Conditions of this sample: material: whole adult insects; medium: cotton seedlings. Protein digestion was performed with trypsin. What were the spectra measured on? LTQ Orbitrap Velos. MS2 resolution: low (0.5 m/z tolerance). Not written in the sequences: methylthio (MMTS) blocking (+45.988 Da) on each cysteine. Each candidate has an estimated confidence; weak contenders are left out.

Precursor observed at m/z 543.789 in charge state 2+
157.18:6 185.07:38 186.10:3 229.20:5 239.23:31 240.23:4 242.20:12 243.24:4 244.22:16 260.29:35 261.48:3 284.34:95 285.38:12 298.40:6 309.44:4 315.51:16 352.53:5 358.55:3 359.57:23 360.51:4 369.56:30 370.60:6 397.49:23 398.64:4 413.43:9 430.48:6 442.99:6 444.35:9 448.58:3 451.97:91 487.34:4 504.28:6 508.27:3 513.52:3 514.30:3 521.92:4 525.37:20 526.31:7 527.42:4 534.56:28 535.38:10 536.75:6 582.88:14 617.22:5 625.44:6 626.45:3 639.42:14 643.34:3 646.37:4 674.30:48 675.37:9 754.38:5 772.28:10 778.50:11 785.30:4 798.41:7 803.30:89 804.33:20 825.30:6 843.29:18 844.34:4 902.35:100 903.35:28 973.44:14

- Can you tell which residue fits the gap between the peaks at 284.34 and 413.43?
  The gap equals 129.09 and corresponds to glutamate (E), which has a residue mass of 129.04.

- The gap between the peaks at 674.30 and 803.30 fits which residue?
  The gap equals 129.00 and corresponds to glutamate (E), which has a residue mass of 129.04.

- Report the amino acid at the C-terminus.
  K (lysine).

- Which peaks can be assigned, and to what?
  244.22,y2
444.35,y4
674.30,y6
803.30,y7
902.35,y8
451.97,y8++
973.44,y9
487.34,y9++
185.07,b2
284.34,b3
413.43,b4
643.34,b6
772.28,b7
843.29,b8
785.30,y7-H2O
754.38,b7-H2O
825.30,b8-H2O
157.18,a2
534.56,prec-H2O++
675.37,y6 iso1
804.33,y7 iso1
844.34,b8 iso1
903.35,y8 iso1

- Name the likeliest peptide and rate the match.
  LAVEETEAPK
Estimated confidence: confident

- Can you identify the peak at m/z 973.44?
  The ion at m/z 973.44 is y9, corresponding to the last 9 residues (AVEETEAPK), charge 1+.